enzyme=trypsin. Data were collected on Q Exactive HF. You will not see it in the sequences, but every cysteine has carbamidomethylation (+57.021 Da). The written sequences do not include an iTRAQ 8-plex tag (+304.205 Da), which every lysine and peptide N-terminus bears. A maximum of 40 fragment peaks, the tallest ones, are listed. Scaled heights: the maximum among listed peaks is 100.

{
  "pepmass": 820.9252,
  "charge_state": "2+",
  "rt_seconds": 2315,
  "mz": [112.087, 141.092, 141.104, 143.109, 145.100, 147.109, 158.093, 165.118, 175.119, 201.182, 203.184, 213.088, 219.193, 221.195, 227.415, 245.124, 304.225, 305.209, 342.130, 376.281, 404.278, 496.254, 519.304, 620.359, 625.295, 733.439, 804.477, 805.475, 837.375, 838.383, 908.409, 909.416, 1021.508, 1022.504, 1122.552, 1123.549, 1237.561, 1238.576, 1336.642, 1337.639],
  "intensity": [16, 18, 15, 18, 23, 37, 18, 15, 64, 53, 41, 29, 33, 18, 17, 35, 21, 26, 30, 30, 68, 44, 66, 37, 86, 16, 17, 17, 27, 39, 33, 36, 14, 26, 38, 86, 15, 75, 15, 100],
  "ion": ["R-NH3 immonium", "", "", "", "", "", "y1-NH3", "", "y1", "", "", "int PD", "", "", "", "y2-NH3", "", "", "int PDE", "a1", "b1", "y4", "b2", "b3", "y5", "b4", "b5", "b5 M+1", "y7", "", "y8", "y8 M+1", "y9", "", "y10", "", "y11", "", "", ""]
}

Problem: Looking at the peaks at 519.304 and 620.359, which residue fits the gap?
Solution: The distance between the peaks is 101.055, which fits the residue mass of threonine (T), 101.048.

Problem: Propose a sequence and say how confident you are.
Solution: VDTIAPDESFSR
Probability: 99%
Runners-up: -